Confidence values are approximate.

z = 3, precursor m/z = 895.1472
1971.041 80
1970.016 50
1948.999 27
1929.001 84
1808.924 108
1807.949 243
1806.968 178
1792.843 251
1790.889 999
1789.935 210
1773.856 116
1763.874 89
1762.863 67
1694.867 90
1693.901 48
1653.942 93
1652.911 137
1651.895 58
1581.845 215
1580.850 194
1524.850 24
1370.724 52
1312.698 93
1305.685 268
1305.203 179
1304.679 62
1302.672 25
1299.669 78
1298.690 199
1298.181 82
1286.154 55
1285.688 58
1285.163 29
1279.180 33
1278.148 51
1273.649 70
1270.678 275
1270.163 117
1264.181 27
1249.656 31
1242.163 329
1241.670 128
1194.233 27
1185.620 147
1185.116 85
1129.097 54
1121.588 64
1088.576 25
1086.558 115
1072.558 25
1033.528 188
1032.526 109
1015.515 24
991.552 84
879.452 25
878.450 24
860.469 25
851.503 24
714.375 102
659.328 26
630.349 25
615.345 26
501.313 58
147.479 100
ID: QGLQVLTHPEPPLPQGPYTEGVLGR
Estimated confidence: highly likely, 90%
Alternatives: none in contention
PTMs: none | Explained intensity: 50% | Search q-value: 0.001 | Precursor neutral mass: 2682.420 Da | Residues whose order the peaks leave open: Q4-H8, E10-P12, L13-P14, G16-P17, T19-G21, V22-R25
Identified fragments:
501.313 → y5
1273.649 → y12
1580.850 → y15
878.450 → z8
1032.526 → z10
1370.724 → z13
1693.901 → z16
1790.889 → z17
1185.116 → z22++
1241.670 → z23++
1270.163 → z24++
991.552 → c9
1524.850 → c14
1652.911 → c15
1806.968 → c17
1970.016 → c18
1129.097 → c21++
615.345 → z6+H
879.452 → z8+H
1033.528 → z10+H
1694.867 → z16+H
1651.895 → c15-H
1185.620 → z22++ isotope
1242.163 → z23++ isotope
1581.845 → y15 isotope

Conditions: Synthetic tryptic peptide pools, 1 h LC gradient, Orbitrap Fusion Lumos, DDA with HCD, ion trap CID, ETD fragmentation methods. Sample conditions: run type: standard; material: synthetic tryptic peptide pool. How were the ions fragmented? By ETD. The sample consists of synthetic peptides.